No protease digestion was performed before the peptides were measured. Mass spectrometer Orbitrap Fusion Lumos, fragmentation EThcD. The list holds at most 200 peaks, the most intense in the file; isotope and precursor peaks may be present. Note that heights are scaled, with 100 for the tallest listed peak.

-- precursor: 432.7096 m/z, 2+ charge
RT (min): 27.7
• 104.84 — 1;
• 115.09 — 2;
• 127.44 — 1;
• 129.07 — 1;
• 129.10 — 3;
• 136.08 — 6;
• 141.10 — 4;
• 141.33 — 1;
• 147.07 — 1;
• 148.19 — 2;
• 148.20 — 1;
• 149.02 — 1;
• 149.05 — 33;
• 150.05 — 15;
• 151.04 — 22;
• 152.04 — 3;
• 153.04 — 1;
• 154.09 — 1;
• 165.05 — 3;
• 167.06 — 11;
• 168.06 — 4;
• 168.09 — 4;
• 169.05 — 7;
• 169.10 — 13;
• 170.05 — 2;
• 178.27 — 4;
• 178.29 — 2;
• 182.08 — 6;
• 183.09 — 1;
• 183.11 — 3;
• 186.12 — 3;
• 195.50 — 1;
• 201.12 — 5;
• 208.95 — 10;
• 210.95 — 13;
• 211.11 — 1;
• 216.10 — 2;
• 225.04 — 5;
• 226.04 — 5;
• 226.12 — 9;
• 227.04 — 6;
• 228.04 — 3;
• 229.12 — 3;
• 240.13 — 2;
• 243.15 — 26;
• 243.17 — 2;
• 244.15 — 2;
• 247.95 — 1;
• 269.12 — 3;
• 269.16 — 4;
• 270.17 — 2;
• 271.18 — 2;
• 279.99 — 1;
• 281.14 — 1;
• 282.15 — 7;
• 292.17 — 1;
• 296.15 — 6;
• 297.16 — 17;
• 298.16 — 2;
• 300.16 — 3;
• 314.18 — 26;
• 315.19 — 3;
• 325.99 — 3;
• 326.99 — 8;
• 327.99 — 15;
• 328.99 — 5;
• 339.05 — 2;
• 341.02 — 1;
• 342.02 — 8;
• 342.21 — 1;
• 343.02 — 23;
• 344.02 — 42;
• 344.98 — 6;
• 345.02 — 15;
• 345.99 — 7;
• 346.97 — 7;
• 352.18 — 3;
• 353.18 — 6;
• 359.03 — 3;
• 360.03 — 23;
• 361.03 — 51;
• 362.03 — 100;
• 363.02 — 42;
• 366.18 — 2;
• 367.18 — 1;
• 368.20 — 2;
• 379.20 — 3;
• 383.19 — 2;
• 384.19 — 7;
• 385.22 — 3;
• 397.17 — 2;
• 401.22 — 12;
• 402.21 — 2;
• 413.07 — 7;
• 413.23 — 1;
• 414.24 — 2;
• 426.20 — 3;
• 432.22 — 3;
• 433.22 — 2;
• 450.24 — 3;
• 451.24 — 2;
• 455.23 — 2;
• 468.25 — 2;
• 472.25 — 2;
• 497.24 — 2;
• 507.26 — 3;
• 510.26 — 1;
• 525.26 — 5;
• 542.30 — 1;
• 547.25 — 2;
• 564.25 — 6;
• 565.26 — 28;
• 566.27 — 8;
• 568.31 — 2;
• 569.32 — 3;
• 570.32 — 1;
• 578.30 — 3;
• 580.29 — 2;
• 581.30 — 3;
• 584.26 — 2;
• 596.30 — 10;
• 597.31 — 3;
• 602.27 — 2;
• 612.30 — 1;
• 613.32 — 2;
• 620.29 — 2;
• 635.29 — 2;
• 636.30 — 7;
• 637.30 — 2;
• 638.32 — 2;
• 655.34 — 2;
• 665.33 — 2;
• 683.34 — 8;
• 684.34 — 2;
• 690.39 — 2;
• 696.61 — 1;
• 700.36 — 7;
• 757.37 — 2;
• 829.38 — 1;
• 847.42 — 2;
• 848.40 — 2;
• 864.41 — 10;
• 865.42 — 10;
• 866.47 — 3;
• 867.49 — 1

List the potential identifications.
EVAPAGASY, probability 0.99

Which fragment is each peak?
565.26 [y6] | 596.30 [b7] | 864.41 [precursor] | 865.42 [precursor 13C] | 566.27 [y6 13C] | 683.34 [b8] | 636.30 [y7] | 700.36 [c8] | 282.15 [b3-H2O] | 136.08 [imm Y] | 182.08 [y1] | 201.12 [a2] | 525.26 [b6] | 229.12 [b2] | 597.31 [b7 13C] | 379.20 [b4-H2O] | 269.12 [y2] | 507.26 [b6-H2O] | 450.24 [b5-H2O] | 300.16 [b3] | 578.30 [b7-H2O] | 637.30 [y7 13C] | 665.33 [b8-H2O] | 414.24 [c4] | 397.17 [y4] | 620.29 [z7] | 684.34 [b8 13C] | 568.31 [a7] | 547.25 [y6-H2O] | 468.25 [b5] | 655.34 [a8] | 613.32 [c7] | 211.11 [b2-H2O] | 542.30 [c6] | 183.09 [y1 13C]

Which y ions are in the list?
y1, y2, y4, y6 and y7.

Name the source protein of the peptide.
Ribosome biogenesis protein NOP53 (NOP53, Q9NZM5), residues 239 to 247.